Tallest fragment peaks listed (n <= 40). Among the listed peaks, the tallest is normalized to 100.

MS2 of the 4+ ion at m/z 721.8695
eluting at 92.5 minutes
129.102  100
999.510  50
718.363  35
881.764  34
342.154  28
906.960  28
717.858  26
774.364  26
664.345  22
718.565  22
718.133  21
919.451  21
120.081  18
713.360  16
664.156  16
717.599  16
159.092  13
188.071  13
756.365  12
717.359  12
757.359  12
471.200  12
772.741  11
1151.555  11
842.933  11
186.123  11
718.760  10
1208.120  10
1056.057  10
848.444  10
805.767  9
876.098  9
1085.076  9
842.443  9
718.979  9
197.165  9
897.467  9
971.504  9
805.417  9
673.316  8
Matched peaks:
120.081,F immonium
159.092,W immonium
186.123,GK internal
342.154,y2
471.200,y3
673.316,b6
713.360,b13-H2O^2
717.359,parent-H2O^4
717.599,parent-NH3^4
756.365,b7-H2O
774.364,b7
805.417,b21^3
842.443,y13^2
848.444,b22^3
881.764,y22^3
906.960,y14^2
919.451,y23^3
999.510,y16^2
1056.057,y17^2
Sequences that fit:
1) KLSDDNTIGKEEIQQRLAQFVEHW (0.90)
Modifications: none | Calculated monoisotopic mass: 2883.4515 Da | Precursor error: -0.9 ppm | Intensity explained: 47% | Precursor neutral mass: 2883.449 Da | Order not shown by the fragments: S3-N6, G9-K10, E12-V21, H23-W24

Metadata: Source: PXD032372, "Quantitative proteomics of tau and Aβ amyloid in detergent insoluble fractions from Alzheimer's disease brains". Sample: Homo sapiens. Sample details: material: frontal cortex; clinical group: Alzheimer's disease. The proteins were cleaved with Lys-N. Peptides were fragmented with HCD and the spectra were recorded on Orbitrap Eclipse.